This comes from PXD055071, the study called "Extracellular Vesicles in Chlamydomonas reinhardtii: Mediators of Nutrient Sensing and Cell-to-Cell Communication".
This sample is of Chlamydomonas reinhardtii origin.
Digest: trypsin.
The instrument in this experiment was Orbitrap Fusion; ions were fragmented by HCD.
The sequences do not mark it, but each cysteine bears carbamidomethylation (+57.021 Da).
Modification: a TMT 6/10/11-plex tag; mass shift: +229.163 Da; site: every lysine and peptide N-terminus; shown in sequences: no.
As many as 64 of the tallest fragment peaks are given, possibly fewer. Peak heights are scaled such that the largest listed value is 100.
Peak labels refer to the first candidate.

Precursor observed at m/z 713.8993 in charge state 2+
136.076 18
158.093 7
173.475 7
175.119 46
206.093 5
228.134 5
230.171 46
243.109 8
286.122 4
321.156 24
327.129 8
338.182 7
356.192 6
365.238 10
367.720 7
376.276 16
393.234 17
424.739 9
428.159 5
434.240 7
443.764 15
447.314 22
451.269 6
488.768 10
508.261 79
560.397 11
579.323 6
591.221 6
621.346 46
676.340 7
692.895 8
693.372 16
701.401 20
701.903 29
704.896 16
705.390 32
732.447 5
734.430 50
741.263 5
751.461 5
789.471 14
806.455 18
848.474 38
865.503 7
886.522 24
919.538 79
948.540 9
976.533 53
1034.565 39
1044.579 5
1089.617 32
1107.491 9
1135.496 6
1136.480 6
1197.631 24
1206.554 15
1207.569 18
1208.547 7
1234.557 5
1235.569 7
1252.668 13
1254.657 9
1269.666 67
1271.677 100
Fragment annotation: 175.12 -> y1 +R, 338.18 -> y2 +Y, 451.27 -> y3 +L, 579.32 -> y4 +Q, 693.37 -> y5 +N, 806.46 -> y6 +L, 919.54 -> y7 +L, 1034.57 -> y8 +D, 393.23 -> b1 +Y, 508.26 -> b2 +D, 621.35 -> b3 +L, 734.43 -> b4 +L, 848.47 -> b5 +N, 976.53 -> b6 +Q, 1089.62 -> b7 +L, 158.09 -> y1-NH3, 321.16 -> y2-NH3, 434.24 -> y3-NH3, 676.34 -> y5-NH3, 365.24 -> a1, 948.54 -> a6, 704.90 -> parent-H2O++, 705.39 -> parent-NH3++, 228.13 -> int(LN), 243.11 -> int(NQ), 356.19 -> int(LNQ), 136.08 -> imm. Y, 230.17 -> intact tag
Potential peptides: {"YDLLNQLYR": "99%"}
Modifications: only the fixed ones
Chemical formula: C63[13C]4H104N15[15N]O18
Share of listed intensity explained: 58%
Bond coverage: 8 of 8
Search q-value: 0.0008
Precursor neutral mass: 1425.784 Da